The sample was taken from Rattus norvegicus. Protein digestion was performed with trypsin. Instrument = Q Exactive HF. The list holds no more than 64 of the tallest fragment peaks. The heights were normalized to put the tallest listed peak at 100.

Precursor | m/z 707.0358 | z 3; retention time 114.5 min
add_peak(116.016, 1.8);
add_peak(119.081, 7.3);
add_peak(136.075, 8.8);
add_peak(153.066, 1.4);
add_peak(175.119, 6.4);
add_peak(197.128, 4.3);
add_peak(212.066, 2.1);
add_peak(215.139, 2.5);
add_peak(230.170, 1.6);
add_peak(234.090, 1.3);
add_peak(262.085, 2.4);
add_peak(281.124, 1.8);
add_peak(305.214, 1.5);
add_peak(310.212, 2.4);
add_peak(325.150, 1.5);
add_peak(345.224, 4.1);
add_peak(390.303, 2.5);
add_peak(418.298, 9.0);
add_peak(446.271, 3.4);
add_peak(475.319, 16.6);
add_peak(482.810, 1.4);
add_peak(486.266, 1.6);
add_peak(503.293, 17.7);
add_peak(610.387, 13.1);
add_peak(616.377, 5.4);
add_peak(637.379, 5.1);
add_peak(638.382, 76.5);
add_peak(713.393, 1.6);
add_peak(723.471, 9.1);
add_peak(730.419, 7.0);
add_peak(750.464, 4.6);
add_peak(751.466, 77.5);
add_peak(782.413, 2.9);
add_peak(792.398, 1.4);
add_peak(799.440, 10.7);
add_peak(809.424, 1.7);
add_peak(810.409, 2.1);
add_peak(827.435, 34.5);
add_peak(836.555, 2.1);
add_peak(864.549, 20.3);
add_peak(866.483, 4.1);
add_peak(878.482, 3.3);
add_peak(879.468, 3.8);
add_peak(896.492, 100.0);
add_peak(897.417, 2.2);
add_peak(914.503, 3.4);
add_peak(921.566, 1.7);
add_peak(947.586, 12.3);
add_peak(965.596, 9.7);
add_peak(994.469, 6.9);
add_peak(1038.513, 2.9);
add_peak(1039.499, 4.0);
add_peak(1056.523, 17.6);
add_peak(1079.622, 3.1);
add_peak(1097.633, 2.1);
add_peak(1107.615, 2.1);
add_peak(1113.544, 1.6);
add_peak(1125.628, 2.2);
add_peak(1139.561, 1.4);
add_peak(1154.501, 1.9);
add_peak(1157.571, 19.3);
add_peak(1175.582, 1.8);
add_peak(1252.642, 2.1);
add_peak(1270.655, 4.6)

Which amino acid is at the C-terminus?
That is arginine (R).

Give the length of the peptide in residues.
16 residues long.

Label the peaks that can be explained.
- 136.075: imm Y
- 175.119: y1
- 197.128: LT-H2O internal
- 215.139: LT internal
- 234.090: TC(cam)-CO internal
- 262.085: TC(cam) internal
- 305.214: intact tag
- 345.224: y3
- 390.303: a1
- 418.298: b1
- 446.271: y4
- 475.319: b2
- 486.266: y5-NH3
- 503.293: y5
- 610.387: a3
- 616.377: y6
- 638.382: b3
- 713.393: y7-NH3
- 723.471: a4
- 730.419: y7
- 751.466: b4
- 799.440: y8-H3PO4
- 836.555: a5
- 864.549: b5
- 896.492: y9-H3PO4
- 897.417: y8
- 947.586: b6-H2O
- 965.596: b6
- 994.469: y9
- 1056.523: y10-H3PO4
- 1097.633: a7
- 1107.615: b7-H2O
- 1125.628: b7
- 1154.501: y10
- 1157.571: y11-H3PO4
- 1270.655: y12-H3PO4

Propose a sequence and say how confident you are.
(tmtpro)-LGYILTC(cam)PS(ph)NLGTGLR [high]

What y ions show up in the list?
y1, y3, y4, y5, y6, y7, y8, y9 and y10.